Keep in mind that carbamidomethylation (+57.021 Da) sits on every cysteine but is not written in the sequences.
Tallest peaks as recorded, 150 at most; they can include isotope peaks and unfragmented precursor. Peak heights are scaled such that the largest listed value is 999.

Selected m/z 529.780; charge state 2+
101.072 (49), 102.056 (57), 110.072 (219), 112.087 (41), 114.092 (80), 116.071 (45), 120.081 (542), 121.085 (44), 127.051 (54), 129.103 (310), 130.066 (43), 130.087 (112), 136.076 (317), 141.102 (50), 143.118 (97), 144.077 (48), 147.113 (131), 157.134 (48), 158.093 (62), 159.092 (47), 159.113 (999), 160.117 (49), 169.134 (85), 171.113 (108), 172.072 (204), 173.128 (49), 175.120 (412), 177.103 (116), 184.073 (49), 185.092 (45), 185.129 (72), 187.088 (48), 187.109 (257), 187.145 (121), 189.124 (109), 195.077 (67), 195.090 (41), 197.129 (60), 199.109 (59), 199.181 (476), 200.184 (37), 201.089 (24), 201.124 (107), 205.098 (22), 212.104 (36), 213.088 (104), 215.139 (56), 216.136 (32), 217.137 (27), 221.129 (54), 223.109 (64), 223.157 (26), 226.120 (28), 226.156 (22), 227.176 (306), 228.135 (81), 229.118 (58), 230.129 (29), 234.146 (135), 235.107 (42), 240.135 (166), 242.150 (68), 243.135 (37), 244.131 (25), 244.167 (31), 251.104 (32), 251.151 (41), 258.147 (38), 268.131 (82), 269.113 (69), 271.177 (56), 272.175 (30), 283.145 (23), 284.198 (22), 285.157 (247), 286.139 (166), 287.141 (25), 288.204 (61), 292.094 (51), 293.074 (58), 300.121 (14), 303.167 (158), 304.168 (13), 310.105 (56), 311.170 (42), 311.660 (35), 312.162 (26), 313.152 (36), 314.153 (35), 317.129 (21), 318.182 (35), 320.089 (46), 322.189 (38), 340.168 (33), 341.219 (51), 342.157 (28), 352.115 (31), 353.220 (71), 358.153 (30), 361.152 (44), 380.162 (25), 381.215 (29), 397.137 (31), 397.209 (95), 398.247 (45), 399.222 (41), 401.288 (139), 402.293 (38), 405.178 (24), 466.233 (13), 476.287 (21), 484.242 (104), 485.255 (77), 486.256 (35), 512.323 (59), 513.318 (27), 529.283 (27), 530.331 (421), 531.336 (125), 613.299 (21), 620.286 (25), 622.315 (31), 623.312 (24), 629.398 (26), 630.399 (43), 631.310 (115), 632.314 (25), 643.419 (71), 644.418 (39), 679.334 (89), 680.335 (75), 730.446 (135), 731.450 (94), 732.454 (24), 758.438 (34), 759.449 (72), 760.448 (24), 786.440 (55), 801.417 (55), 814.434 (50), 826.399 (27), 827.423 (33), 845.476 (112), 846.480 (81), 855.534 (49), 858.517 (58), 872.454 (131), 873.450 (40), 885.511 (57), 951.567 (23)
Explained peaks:
y1 147.113
y2 234.146
y3 397.209
y4 484.242
y5 631.310
y7 801.417
y8 872.454
b2 187.109
b3 258.147
y1-H2O 129.103
y1-NH3 130.087
y2-H2O 216.136
y4-H2O 466.233
y5-H2O 613.299
b3-H2O 240.135
a2 159.113
int. VAG 228.135
int. AGI 242.150
int. GIF 318.182
int. VAGI 341.219
imm(F) 120.081
imm(Y) 136.076
imm(F) 13C 121.085
a2 13C 160.117
y5 13C 632.314
y8 13C 873.450
Top candidate: SVAGIFSYSK
Estimated probability: 99%
Modified residues: none | Monoisotopic mass: 1057.5444 Da | Explained intensity: 32% | From protein: DUF500 and SH3 domain-containing protein (NCU03888, Q7RZD9) | Protein's organism: Neurospora crassa | Observed mass: 1057.545 Da | Order not fixed by the main ion series: S1-V2, G4-I5

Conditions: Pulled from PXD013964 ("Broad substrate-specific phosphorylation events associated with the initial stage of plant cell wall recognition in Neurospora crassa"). Organism of origin: Neurospora crassa. The sample: strain: FGSC 2489; genotype: wild type; medium: Vogel's salts, pre-grown on 2% sucrose; treatment: cellobiose; dose: 0.5%; time: 2 minute. Digestion of the proteins employed trypsin. The instrument used was Q Exactive.